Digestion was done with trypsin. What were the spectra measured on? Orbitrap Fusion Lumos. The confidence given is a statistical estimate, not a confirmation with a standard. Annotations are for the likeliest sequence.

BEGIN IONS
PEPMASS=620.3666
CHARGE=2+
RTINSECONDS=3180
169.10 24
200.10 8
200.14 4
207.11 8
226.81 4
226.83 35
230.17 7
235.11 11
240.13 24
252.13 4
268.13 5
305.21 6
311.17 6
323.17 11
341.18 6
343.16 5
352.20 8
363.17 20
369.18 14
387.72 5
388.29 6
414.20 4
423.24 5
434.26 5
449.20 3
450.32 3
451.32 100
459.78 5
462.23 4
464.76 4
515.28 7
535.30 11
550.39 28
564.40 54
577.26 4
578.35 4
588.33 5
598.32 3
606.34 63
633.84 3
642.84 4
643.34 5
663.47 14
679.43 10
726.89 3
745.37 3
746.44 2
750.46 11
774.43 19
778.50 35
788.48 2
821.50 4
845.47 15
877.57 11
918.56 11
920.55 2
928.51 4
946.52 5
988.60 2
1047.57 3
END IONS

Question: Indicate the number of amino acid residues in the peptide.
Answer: Residues: 8.

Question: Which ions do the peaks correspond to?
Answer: 207.11 (a2+), 235.11 (b2+), 305.21 (intact tag), 343.16 (QVD internal), 363.17 (b3+), 414.20 (AQVD internal), 451.32 (y1+), 462.23 (b4+), 564.40 (y2+), 577.26 (b5+), 663.47 (y3+), 778.50 (y4+), 877.57 (y5+), 988.60 (y6-NH3+)

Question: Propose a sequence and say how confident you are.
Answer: YAQVDVIK(+304.21) (confidence 99%)